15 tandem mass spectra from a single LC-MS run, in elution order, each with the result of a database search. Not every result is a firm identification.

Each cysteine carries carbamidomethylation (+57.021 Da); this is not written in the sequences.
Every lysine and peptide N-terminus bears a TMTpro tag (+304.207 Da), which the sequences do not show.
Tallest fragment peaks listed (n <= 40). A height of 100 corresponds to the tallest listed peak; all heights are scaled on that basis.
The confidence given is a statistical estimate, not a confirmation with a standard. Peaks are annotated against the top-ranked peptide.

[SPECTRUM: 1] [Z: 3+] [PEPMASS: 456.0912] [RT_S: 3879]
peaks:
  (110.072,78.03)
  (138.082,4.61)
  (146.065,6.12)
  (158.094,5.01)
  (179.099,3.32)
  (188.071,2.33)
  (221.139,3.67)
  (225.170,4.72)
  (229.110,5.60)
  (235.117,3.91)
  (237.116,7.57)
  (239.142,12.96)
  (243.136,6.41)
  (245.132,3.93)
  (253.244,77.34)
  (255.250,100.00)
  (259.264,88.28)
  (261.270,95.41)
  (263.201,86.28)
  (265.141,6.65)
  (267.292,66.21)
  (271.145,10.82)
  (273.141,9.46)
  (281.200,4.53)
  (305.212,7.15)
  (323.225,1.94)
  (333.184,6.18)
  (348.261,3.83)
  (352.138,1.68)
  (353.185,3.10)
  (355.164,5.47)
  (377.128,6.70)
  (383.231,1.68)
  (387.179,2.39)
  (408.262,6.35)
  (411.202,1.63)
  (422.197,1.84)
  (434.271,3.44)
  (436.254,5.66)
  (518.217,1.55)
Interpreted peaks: none
Best match: no reliable match

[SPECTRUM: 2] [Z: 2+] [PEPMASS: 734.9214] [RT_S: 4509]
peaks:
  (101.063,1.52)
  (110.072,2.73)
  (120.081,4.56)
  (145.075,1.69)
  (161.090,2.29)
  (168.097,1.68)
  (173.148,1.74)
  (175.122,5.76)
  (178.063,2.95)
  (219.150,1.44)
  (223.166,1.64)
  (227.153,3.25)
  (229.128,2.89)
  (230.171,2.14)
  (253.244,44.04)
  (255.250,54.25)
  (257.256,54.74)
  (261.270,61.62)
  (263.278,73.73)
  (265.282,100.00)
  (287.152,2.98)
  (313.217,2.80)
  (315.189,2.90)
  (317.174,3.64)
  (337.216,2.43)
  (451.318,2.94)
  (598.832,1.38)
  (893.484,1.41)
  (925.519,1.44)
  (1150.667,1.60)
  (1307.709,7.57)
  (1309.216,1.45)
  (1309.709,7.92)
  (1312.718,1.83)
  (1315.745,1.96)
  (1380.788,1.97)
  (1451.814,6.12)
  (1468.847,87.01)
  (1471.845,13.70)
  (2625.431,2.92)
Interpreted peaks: none
Best match: not identified

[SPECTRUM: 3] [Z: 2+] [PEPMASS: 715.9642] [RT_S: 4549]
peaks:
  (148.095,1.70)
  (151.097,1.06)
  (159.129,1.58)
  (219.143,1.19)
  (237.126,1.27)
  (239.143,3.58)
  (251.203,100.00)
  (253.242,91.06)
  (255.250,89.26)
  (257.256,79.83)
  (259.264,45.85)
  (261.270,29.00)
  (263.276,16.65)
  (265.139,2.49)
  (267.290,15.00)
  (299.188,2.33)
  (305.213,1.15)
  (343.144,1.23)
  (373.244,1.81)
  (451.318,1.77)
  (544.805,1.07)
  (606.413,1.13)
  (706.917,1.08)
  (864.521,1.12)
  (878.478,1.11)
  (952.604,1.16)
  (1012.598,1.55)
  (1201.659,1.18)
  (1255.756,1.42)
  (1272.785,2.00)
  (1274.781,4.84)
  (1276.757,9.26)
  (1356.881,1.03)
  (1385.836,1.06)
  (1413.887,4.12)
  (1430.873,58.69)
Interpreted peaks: none
Best match: unknown

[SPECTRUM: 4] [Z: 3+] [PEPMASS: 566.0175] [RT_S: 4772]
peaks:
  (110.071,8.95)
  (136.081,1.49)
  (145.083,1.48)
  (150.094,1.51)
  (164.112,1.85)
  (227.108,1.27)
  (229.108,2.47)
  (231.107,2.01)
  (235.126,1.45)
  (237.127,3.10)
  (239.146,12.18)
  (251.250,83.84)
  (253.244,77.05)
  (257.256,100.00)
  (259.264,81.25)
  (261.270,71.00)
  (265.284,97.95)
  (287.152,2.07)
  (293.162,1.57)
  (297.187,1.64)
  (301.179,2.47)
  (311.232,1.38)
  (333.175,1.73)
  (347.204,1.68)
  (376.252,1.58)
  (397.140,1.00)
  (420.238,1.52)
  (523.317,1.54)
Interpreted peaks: none
Best match: unidentified

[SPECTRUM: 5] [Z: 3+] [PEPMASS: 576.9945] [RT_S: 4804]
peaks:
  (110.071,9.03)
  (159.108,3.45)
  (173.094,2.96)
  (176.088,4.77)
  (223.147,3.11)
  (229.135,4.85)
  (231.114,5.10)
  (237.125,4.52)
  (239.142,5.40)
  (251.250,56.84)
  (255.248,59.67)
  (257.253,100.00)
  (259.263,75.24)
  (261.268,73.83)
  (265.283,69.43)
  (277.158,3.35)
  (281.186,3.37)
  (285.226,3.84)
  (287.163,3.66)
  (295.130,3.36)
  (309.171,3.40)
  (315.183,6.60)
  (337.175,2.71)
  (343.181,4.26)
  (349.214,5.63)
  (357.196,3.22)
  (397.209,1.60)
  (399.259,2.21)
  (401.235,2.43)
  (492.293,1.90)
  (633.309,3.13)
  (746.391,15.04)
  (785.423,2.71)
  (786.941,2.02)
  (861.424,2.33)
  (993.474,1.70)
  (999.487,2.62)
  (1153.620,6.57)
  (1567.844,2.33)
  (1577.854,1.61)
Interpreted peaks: b3^2 = 492.29; y5 = 633.31; y6 = 746.39; y7 = 861.42
Best match: MKDLGIQCR (confidence 50%); alternatively something unlisted (confidence 50%)

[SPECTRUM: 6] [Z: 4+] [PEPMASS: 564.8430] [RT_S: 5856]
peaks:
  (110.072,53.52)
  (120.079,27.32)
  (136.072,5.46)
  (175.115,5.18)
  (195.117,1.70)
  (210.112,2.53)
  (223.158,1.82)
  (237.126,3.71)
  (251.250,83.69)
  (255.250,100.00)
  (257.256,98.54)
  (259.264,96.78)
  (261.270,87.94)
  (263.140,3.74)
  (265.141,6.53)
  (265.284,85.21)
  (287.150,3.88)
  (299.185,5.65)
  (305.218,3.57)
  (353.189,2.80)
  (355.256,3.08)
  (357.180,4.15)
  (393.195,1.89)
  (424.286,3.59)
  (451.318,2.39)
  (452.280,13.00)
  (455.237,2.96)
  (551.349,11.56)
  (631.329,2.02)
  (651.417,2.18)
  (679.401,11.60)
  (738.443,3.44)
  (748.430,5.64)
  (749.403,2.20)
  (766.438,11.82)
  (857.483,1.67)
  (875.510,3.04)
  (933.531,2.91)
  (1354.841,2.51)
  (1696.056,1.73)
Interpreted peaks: immonium H = 110.07; immonium F = 120.08; a1 = 424.29; y1 = 451.32; b1 = 452.28; b2 = 551.35; a3 = 651.42; b3 = 679.40; a4 = 738.44; b4-H2O = 748.43; b4 = 766.44
Best match: FVQSHLEDLKK (confidence 85%); alternatively something unlisted (confidence 15%)

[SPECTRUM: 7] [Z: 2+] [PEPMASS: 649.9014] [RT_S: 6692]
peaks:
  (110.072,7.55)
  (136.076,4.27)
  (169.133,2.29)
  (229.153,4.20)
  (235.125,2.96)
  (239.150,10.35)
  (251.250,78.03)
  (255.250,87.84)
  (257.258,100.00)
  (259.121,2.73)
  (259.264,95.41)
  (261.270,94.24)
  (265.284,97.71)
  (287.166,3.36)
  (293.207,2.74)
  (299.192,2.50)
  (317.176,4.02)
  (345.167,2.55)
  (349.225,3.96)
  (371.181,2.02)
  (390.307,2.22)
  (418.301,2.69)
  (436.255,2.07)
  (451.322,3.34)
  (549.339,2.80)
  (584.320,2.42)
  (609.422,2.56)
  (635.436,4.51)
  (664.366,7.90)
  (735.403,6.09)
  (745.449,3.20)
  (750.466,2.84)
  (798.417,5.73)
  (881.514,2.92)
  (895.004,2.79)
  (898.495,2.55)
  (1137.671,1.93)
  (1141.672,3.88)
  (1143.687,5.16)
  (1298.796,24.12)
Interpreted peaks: y1 = 451.32; a3 = 549.34; y3 = 635.44; b4 = 664.37; b5 = 735.40; p = 1298.80
Best match: TGNSALK (confidence 25%); alternatively something unlisted (confidence 75%)

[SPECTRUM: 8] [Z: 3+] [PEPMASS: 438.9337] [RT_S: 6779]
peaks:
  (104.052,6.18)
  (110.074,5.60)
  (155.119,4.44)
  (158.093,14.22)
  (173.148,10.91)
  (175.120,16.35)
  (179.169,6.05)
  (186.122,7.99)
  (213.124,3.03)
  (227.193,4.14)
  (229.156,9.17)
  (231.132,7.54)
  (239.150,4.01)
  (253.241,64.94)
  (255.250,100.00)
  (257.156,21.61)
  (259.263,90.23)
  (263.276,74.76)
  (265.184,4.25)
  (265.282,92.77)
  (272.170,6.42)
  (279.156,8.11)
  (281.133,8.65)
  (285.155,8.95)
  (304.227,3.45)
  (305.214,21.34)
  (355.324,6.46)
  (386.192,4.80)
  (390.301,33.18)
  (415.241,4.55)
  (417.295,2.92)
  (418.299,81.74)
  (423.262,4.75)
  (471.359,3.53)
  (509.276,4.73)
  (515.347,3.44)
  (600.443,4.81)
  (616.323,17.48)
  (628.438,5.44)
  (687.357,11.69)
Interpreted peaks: immonium M = 104.05; y1-NH3 = 158.09; y1 = 175.12; y2 = 272.17; AGGV internal = 285.16; whole tag = 305.21; y3-NH3 = 386.19; a1 = 390.30; b1 = 418.30; b2 = 515.35; a3 = 600.44; y6 = 616.32; b3 = 628.44; y7 = 687.36
Best match: LPLAGGVMPR (confidence 99%)

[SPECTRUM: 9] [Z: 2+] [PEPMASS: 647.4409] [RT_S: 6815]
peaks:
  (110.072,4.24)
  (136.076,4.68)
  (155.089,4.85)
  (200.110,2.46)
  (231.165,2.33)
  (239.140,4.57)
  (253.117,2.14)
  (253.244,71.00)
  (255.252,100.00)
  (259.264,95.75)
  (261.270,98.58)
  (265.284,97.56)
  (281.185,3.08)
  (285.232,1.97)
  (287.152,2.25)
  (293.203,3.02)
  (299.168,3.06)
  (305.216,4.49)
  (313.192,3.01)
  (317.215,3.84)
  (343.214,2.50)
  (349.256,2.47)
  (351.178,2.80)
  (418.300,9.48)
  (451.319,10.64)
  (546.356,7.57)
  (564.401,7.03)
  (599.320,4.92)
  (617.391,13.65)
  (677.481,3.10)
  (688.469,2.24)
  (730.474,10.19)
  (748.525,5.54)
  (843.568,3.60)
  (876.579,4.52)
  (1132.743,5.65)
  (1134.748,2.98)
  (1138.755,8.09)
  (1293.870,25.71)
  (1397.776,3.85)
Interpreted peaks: b1 = 418.30; y1 = 451.32; y2 = 564.40; b4 = 617.39; y3 = 677.48; b5 = 730.47; b6 = 843.57; y6 = 876.58; p = 1293.87
Best match: LAAGLLK (confidence 25%); alternatively something unlisted (confidence 75%)

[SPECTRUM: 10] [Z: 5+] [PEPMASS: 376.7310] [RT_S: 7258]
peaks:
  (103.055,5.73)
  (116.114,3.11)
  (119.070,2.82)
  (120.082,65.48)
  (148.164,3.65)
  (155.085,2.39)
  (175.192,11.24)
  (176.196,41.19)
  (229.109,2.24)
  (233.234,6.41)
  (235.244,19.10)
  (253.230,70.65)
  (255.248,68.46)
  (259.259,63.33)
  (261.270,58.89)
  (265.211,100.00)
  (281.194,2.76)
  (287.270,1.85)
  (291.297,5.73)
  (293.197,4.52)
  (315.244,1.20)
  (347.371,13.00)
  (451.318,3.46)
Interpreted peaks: none
Best match: unknown

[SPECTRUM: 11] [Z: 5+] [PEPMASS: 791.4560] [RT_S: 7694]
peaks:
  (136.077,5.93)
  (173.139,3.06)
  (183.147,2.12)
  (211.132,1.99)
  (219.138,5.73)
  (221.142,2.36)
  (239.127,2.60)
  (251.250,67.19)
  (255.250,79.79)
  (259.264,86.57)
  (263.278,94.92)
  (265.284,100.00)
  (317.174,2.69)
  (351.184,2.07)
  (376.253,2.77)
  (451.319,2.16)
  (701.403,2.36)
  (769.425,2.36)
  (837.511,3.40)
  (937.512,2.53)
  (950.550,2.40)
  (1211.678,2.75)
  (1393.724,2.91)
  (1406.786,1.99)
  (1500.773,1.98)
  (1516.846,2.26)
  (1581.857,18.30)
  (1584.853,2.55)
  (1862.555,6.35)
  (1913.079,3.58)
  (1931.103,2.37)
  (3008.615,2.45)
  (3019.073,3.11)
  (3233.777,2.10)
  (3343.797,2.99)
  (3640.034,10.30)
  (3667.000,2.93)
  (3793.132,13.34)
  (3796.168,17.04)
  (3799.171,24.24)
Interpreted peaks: none
Best match: no confident match

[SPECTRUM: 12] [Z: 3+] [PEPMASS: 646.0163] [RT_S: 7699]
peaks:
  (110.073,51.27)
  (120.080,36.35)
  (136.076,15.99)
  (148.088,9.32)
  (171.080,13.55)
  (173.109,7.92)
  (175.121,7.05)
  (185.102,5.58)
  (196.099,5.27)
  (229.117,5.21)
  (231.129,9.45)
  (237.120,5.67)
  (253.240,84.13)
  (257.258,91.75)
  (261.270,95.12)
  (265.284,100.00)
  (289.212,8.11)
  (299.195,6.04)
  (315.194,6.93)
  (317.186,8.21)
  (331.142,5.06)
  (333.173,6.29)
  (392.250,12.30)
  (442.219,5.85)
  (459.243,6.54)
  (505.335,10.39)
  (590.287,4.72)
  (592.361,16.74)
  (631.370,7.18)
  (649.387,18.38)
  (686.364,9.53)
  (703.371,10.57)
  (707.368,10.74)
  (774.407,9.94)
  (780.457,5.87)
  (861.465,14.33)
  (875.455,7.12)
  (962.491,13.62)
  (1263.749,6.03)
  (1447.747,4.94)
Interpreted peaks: none
Best match: not identified

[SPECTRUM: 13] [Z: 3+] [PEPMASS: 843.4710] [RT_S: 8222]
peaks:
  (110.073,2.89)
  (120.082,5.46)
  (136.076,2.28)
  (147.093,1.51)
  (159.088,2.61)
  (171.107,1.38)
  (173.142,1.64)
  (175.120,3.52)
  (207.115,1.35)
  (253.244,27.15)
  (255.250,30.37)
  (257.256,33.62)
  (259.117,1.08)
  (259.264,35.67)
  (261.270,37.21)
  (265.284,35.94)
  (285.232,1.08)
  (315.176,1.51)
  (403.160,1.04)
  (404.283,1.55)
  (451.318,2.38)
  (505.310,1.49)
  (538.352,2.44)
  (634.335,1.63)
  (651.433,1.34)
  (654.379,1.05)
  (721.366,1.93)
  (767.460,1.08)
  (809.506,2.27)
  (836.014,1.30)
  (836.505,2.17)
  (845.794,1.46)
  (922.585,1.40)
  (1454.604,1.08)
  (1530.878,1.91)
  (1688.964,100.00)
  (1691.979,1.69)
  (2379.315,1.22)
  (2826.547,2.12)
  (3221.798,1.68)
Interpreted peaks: none
Best match: no reliable match

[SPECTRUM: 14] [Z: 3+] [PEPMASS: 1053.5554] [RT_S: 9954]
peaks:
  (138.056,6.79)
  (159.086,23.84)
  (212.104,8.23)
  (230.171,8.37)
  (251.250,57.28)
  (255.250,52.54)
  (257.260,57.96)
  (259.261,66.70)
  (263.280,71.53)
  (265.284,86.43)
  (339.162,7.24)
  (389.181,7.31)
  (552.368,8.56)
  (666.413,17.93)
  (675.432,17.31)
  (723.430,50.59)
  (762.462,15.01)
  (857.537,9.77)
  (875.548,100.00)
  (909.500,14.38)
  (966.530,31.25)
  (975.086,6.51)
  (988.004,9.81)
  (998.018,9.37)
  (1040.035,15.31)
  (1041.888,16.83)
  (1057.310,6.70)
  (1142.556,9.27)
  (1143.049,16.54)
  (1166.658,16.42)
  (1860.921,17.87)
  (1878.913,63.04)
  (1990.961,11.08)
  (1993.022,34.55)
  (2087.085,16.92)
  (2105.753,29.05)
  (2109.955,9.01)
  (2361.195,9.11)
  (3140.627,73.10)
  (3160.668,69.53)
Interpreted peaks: y2 = 552.37; y3 = 666.41; y4 = 723.43; y18-H2O = 2361.20
Best match: AQFETLQQLVQHYSGTWNGNTK (confidence 60%); alternatively something unlisted (confidence 40%)

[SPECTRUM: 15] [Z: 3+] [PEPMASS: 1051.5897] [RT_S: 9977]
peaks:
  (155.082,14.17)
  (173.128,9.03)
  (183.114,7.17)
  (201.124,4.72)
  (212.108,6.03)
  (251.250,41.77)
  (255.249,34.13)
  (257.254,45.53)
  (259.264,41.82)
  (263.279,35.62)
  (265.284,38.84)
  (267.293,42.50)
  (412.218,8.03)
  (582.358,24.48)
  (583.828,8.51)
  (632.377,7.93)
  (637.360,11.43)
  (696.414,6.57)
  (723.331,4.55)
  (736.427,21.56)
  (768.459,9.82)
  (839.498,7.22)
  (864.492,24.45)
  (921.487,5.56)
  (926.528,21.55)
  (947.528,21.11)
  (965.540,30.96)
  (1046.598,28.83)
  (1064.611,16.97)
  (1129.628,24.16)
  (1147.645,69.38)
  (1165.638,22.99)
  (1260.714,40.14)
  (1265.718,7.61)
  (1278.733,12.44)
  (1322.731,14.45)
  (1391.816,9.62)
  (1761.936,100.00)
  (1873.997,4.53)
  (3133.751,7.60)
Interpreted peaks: none
Best match: none found

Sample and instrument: The biological material was derived from Cricetulus griseus. Experimental condition: run type: fraction series; strain: CHO-K1 GS; material: cells; extract: tryptic peptides, high pH reversed-phase fraction; fraction: fraction 4. Proteins were proteolysed with trypsin. Instrument: timsTOF Pro.